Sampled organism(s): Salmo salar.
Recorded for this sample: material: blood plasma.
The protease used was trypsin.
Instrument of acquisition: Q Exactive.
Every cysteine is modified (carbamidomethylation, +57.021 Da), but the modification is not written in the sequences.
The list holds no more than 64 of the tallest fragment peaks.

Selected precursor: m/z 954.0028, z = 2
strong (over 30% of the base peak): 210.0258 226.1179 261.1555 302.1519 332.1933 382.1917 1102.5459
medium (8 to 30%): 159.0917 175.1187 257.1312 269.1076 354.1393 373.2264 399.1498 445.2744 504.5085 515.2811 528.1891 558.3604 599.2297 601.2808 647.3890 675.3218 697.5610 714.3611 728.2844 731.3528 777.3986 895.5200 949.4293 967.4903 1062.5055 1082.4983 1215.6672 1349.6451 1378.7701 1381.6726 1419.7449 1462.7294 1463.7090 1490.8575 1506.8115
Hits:
* IGMVSGFGIKEDDIIANK (0.90)
Molecular formula: C84H139N21O27S
Intensity explained: 38%
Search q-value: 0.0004
Organism: Salmo salar
Stretches of unproven order: I1-M3, V4-S5, G6-F7, G8-D13, N17-K18
Peaks accounted for: 261.16 = y2+ +NK, 332.19 = y3+ +A, 445.27 = y4+ +I, 558.36 = y5+ +I, 1215.67 = y11+, 1419.74 = y13+ +GF, 302.15 = b3+ +IGM, 1349.65 = b13+, 675.32 = b13++, 1462.73 = b14+ +I, 731.35 = b8-H2O+, 1102.55 = b11-NH3+